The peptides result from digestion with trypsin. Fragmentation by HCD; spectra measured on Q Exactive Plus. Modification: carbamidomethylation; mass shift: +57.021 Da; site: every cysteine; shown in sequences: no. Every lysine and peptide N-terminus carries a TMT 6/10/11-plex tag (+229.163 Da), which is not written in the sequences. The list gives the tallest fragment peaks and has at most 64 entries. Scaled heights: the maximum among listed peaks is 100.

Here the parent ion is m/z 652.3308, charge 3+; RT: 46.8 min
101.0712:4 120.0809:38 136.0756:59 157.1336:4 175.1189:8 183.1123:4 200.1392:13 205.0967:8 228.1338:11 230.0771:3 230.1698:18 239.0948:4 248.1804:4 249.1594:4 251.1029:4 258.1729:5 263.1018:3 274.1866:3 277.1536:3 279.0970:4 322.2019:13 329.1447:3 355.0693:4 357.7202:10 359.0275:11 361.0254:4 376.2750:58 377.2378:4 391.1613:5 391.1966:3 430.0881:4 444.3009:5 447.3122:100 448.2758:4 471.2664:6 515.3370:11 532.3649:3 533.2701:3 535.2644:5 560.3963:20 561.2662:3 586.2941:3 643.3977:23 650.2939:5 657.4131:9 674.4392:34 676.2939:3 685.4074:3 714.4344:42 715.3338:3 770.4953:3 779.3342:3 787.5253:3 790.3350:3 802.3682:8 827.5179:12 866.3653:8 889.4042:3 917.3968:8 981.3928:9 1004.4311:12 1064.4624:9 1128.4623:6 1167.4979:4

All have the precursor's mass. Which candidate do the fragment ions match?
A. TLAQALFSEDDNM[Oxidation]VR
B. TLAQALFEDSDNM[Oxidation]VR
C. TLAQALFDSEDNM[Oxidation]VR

Choose C, TLAQALFDSEDNM[Oxidation]VR. Counting the matched b and y ions gives 11 for A, 11 for B and 13 for C.

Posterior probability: 0.99
Labelled peaks: 101.0712 immonium Q | 120.0809 immonium F | 175.1189 y1+ | 230.1698 cleaved tag | 274.1866 y2+ | 444.3009 b2+ | 471.2664 y4-CH4SO+ | 515.3370 b3+ | 535.2644 y4+ | 586.2941 y5-CH4SO+ | 643.3977 b4+ | 650.2939 y5+ | 714.4344 b5+ | 715.3338 y6-CH4SO+ | 779.3342 y6+ | 802.3682 y7-CH4SO+ | 827.5179 b6+ | 866.3653 y7+ | 917.3968 y8-CH4SO+ | 981.3928 y8+ | 1064.4624 y9-CH4SO+ | 1128.4623 y9+